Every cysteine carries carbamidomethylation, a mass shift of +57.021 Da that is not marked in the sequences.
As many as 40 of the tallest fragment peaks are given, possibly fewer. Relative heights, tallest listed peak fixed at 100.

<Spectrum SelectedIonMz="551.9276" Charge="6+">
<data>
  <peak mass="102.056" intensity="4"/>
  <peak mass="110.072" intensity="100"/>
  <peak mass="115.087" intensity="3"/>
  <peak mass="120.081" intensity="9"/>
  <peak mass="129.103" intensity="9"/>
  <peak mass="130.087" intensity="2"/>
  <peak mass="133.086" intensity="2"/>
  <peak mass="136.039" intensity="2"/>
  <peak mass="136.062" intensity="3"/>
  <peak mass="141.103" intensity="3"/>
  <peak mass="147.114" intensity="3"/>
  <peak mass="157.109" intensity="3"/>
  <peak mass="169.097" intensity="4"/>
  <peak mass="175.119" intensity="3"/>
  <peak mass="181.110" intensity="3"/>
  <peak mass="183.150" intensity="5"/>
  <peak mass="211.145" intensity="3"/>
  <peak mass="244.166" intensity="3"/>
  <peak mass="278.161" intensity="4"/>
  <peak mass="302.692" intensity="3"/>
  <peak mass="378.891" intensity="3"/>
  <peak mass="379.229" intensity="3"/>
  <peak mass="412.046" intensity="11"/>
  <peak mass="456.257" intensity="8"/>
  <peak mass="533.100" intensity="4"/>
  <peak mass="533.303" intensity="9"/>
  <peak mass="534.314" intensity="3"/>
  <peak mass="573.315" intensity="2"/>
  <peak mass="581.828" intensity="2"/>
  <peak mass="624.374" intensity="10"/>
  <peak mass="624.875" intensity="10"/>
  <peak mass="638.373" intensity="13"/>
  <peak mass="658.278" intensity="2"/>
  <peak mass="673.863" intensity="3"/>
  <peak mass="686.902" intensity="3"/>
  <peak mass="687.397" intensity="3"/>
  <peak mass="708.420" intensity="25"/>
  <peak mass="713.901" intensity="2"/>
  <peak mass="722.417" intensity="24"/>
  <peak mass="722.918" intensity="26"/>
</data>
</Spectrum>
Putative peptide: PAPIEEGSNTPGRQS(ph)PGHHIELVDDHPSPR
Confidence in the match: unlikely, 25%
Alternatives: PAPIEEGSNT(ph)PGRQSPGHHIELVDDHPSPR [unlikely, 25%]; PAPIEEGS(ph)NTPGRQSPGHHIELVDDHPSPR [unlikely, 5%]
Marked peaks under the best match: 110.07 immonium H, 456.26 y4, 102.06 immonium E, 169.10 b2, 379.23 b4, 141.10 a2, 157.11 y1-H2O, 175.12 y1

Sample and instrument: Sampled organism(s): Neurospora crassa. Recorded for this sample: strain: FGSC 2489; genotype: wild type; medium: Vogel's salts, pre-grown on 2% sucrose; treatment: D-glucose; dose: 2 mM; time: 2 minute; extract: IMAC phosphopeptide enrichment. The enzyme used for digestion was trypsin. Instrument = Q Exactive.